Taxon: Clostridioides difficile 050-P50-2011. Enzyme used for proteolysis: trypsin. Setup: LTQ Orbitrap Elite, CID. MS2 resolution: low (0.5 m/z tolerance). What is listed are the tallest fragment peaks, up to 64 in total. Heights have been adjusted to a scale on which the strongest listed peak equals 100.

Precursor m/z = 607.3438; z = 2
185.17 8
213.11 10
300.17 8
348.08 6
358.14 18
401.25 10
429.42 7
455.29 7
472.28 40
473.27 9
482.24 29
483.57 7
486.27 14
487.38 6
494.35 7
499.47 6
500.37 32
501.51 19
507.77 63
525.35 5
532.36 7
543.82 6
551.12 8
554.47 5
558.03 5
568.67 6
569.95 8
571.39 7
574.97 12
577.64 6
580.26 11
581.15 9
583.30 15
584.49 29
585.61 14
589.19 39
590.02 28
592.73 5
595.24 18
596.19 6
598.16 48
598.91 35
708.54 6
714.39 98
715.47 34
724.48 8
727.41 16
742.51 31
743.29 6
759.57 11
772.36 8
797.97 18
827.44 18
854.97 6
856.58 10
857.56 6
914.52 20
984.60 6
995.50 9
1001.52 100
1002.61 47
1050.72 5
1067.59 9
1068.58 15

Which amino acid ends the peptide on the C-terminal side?
The residue is lysine (K).

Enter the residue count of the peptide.
Its length is 11 residues.

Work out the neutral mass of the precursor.
The calculation (m/z − 1.00728) × 2 returns 1212.673 Da.

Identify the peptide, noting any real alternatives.
LVSSLIENPNK (confident, 99%)

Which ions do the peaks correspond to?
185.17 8 a2
213.11 10 b2
300.17 8 b3
348.08 6 ?
358.14 18 y3
401.25 10 ?
429.42 7 ?
455.29 7 y4-NH3
472.28 40 y4
473.27 9 y4 13C
482.24 29 b5-H2O
483.57 7 ?
486.27 14 ?
487.38 6 ?
494.35 7 ?
499.47 6 ?
500.37 32 b5
501.51 19 ?
507.77 63 ?
525.35 5 ?
532.36 7 ?
543.82 6 ?
551.12 8 ?
554.47 5 ?
558.03 5 ?
568.67 6 ?
569.95 8 ?
571.39 7 ?
574.97 12 ?
577.64 6 ?
580.26 11 ?
581.15 9 ?
583.30 15 y5-H2O
584.49 29 ?
585.61 14 ?
589.19 39 ?
590.02 28 ?
592.73 5 ?
595.24 18 ?
596.19 6 ?
598.16 48 prec-H2O++
598.91 35 ?
708.54 6 ?
714.39 98 y6
715.47 34 y6 13C
724.48 8 b7-H2O
727.41 16 ?
742.51 31 b7
743.29 6 ?
759.57 11 ?
772.36 8 ?
797.97 18 ?
827.44 18 y7
854.97 6 ?
856.58 10 b8
857.56 6 b8 13C
914.52 20 y8
984.60 6 y9-NH3
995.50 9 ?
1001.52 100 y9
1002.61 47 y9 13C
1050.72 5 ?
1067.59 9 b10
1068.58 15 ?

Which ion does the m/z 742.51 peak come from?
The m/z 742.51 peak is b7, meaning the first 7 residues (LVSSLIE), charge 1+.

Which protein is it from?
Membrane protein (SAMEA1710456_00636, A0AAX3GWJ7), residues 52 to 62; it is shared, with other genes numbering 2.

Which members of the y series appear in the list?
y3, y4, y6, y7, y8 and y9.

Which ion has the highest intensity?
The m/z 1001.52 peak is y9, meaning the last 9 residues (SSLIENPNK), charge 1+.